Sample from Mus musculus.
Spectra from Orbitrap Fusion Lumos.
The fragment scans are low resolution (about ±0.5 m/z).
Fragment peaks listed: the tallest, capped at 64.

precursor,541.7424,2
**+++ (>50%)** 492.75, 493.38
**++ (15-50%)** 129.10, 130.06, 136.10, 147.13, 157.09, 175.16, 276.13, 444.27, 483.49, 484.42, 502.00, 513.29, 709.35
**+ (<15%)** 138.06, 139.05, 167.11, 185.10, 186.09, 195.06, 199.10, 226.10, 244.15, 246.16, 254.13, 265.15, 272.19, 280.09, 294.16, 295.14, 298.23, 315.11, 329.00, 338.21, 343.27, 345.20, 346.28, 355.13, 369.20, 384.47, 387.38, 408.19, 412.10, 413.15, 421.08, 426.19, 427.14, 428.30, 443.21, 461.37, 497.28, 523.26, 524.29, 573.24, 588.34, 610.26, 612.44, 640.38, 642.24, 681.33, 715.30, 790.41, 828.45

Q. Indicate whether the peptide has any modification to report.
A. Yes, list phosphorylation on S3.

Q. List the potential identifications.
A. RWS(ph)APETR (firm, 99%)

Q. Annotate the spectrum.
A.
a1	129.10
y1-H2O	157.09
y1	175.16
y2	276.13
a2	315.11
b2	343.27
b6-H3PO4^2+	355.13
b3-H3PO4	412.10
p-H3PO4^2+	492.75
y4	502.00
y5	573.24
y6-H3PO4	642.24
b6-H3PO4	709.35
b6-NH3	790.41
y7-H3PO4	828.45

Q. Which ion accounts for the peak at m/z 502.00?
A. m/z 502.00 represents y4, namely the last 4 residues (PETR), charge 1+.

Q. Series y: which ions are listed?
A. y1, y2, y4 and y5.

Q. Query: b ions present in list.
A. b2.